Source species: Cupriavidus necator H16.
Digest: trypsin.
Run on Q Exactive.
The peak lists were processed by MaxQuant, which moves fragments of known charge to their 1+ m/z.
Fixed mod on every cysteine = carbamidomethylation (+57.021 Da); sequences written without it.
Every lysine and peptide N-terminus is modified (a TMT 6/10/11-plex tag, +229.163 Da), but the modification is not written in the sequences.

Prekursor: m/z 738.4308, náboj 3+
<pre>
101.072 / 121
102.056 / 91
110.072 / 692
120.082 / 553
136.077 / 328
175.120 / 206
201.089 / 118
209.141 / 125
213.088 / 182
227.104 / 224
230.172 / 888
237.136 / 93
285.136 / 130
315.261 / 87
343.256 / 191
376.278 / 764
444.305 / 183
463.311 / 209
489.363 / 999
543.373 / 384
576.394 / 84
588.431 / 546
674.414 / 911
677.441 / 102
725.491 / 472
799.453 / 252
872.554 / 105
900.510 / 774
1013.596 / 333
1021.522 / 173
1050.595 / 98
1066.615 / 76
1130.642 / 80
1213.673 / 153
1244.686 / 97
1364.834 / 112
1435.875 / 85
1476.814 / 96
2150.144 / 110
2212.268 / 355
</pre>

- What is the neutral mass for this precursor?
  2212.271 Da, i.e. (m/z − 1.00728) × 3.

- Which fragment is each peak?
  376.278 -> y1 | 489.363 -> y2 | 588.431 -> y3 | 725.491 -> y4 | 872.554 -> y5 | 343.256 -> b1 | 444.305 -> b2 | 543.373 -> b3 | 674.414 -> b4 | 900.510 -> b6 | 1013.596 -> b7 | 1213.673 -> b9 | 1066.615 -> b8-H2O | 315.261 -> a1 | 201.089 -> int AE | 209.141 -> int HV-CO | 227.104 -> int PE | 237.136 -> int HV | 285.136 -> int FH | 101.072 -> imm Q | 102.056 -> imm E | 110.072 -> imm H | 120.082 -> imm F | 230.172 -> cleaved tag

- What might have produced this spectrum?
  #1 LTVMPEIAEQFHVLK, confident, 99%

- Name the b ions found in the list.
  b1, b2, b3, b4, b6, b7 and b9.

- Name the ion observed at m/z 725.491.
  Peak at m/z 725.491, assigned y4: the last 4 residues (HVLK), charge 1+.